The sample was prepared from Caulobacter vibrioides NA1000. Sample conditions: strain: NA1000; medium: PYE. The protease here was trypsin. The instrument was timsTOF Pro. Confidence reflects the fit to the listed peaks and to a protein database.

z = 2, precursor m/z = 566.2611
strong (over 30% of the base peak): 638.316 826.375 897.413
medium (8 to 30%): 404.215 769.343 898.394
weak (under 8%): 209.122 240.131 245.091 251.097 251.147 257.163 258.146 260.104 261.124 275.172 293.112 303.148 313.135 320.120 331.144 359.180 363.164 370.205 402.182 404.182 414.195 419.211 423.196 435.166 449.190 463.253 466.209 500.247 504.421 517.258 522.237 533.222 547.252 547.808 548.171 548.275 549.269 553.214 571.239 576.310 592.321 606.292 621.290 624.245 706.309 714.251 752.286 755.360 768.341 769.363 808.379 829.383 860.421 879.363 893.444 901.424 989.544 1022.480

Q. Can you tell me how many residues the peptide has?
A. 10 amino acid residues.

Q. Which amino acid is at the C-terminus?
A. Lysine [K].

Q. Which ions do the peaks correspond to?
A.
* 257.16 = y2-H2O
* 258.15 = y2-NH3
* 275.17 = y2
* 293.11 = int. YE
* 331.14 = int. AGMA
* 363.16 = b4
* 404.22 = y3
* 549.27 = y4-H2O
* 621.29 = y5-NH3
* 638.32 = y5
* 769.36 = y6
* 826.38 = y7
* 897.41 = y8

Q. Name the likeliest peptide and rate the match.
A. {"AYAGMAYEQK": "99%"}

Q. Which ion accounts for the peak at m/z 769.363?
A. Ion y6 is the peak at m/z 769.363: the last 6 residues (MAYEQK), charge 1+.

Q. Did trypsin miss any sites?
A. Zero.

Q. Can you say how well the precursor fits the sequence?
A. The calculated value is m/z 566.2606, and the resulting error is +0.9 ppm.

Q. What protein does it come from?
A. Autotransporter protein (CCNA_00290, A0A0H3C5K7), residues 934 to 943.